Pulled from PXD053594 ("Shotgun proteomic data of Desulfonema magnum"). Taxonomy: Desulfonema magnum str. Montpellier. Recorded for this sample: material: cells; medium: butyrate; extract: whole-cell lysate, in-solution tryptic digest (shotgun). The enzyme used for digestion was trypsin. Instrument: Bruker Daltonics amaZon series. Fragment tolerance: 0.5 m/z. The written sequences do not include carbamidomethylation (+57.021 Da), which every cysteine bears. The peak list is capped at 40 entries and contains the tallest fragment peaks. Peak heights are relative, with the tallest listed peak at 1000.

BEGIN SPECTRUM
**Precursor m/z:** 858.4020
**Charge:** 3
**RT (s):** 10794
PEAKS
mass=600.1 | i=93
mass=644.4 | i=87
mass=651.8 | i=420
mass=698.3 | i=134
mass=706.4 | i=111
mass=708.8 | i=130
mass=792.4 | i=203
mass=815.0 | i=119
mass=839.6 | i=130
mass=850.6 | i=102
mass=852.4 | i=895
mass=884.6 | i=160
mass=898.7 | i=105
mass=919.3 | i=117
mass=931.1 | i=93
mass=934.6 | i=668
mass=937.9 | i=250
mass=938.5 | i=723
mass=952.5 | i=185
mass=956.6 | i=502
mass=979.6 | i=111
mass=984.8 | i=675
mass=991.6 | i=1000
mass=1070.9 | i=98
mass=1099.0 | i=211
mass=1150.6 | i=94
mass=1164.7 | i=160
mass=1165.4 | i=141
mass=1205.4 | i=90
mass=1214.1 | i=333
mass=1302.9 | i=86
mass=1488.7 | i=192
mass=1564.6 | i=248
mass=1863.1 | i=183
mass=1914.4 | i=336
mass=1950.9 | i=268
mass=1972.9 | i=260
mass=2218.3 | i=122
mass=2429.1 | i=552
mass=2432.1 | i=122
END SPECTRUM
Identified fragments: 706.4 -> y6, 934.6 -> y8 +DI, 991.6 -> y9 +G, 1302.9 -> y12 +PTL, 651.8 -> y12^2, 1488.7 -> y14 +GE, 937.9 -> y18^2, 600.1 -> b5, 956.6 -> b9, 792.4 -> b15^2, 984.8 -> b19^2, 1164.7 -> b22^2 +DML, 1214.1 -> b23^2 +V, 839.6 -> b8-H2O, 1950.9 -> b19-H2O, 1099.0 -> b21-H2O^2, 852.4 -> precursor-H2O^3
Best match: DPNICVGTVEGEPTLGDITDMLVK (very likely, 90%)
Chemical formula: C109H181N27O40S2
Calculated monoisotopic mass: 2572.2401 Da
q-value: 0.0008
Protein: Anaerobic cobalt chelatase (dnm_048060, A0A975BN45)
Residues: 200-223
Protein's organism: Desulfonema magnum
Order not fixed by the main ion series: D1-C5, G7-V9, G11-E12, P13-L15, D17-I18, D20-L22